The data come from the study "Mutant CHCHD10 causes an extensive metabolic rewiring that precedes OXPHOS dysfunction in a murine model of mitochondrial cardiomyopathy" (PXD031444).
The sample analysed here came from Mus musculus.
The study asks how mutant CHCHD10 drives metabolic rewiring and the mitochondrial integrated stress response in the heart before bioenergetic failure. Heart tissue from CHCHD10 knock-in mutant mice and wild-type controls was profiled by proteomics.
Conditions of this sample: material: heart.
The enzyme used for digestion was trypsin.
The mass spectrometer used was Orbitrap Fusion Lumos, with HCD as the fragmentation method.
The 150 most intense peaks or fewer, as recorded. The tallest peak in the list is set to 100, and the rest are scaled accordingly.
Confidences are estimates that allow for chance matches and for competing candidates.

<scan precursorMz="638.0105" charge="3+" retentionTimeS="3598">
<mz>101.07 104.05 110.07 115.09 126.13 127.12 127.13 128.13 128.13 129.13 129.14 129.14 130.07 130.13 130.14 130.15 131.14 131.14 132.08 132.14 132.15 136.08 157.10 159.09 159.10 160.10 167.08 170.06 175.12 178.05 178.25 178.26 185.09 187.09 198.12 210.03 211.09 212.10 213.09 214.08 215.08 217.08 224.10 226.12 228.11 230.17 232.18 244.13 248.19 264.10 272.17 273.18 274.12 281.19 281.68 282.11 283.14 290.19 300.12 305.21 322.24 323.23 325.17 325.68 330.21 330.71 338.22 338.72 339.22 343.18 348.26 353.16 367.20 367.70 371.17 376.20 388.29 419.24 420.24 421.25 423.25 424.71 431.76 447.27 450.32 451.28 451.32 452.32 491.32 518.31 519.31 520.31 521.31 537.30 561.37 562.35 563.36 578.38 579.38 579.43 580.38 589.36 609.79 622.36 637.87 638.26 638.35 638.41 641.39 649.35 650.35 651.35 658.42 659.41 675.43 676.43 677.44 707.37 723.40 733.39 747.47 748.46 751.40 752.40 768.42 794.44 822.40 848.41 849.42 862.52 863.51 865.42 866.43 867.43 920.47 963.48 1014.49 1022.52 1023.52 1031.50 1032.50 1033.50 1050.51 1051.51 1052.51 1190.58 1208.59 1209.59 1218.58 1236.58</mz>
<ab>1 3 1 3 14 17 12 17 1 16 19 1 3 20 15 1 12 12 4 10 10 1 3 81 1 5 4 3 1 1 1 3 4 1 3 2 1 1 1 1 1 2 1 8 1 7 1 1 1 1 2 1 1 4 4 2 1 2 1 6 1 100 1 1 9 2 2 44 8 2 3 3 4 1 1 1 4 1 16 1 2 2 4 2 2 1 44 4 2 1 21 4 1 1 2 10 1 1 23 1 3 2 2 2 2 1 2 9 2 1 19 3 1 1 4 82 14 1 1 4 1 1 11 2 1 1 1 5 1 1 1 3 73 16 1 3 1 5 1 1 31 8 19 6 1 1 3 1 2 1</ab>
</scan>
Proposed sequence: [+304.2071]-DVMTDPSWPQK[+304.2071] [99%]
Modified residues: a TMTpro tag on the N-terminus and a TMTpro tag on K11
Precursor error: +2.1 ppm
Intensity explained: 79%
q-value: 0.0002
Precursor neutral mass: 1911.010 Da
Stretches of unproven order: none
Fragment matches: y3 = 676.43; Imm-W = 159.09; b5 = 866.43; y3^2 = 338.72; y1 = 451.32; b7-18 = 1032.50; y2 = 579.38; b2 = 519.31; reporter ion = 130.13; b3 = 650.35; b7 = 1050.51; reporter ion = 129.14; reporter ion = 127.12; reporter ion = 128.13; b1 = 420.24; b5+i = 867.43; reporter ion = 129.13; reporter ion = 130.14; y3+i = 677.44; reporter ion = 126.13; reporter ion = 131.14; reporter ion = 131.14; reporter ion = 127.13; b4 = 751.40; y2-17 = 562.35; reporter ion = 132.14; reporter ion = 132.15; y3-17^2 = 330.21; b7-18+i = 1033.50; PQ internal = 226.12; y3^2+i = 339.22; b7+i = 1051.51; whole tag = 305.21; Imm-W+i = 160.10; a7 = 1022.52; b5-18 = 848.41; PS-18 internal = 167.08; PS internal = 185.09; b4-18 = 733.39; y4^2 = 431.76; y1+i = 452.32; y2-17^2 = 281.68; b2+i = 520.31; b3+i = 651.35; PS-28 internal = 157.10; a8 = 1208.59; y2+i = 580.38; b6 = 963.48; PSW-18 internal = 353.16; Imm-M = 104.05; PQ-28 internal = 198.12; b4+i = 752.40; y2-18 = 561.37; y2^2 = 290.19; a2 = 491.32; DPS-18 internal = 282.11; TD internal = 217.08; y3-17^2+i = 330.71; a3 = 622.36; b8-18 = 1218.58; y4-17^2 = 423.25; y4 = 862.52; PSW internal = 371.17; b2+2i = 521.31; b1+i = 421.25; a4 = 723.40; y2-17+i = 563.36; y3-18 = 658.42; a8+i = 1209.59; DPS internal = 300.12; b8 = 1236.58; y3-17 = 659.41; a7+i = 1023.52; reporter ion = 128.13; DP internal = 213.09; b5-18+i = 849.42; Imm-Q = 101.07; b7+2i = 1052.51; reporter ion = 130.15; reporter ion = 129.14; SW internal = 274.12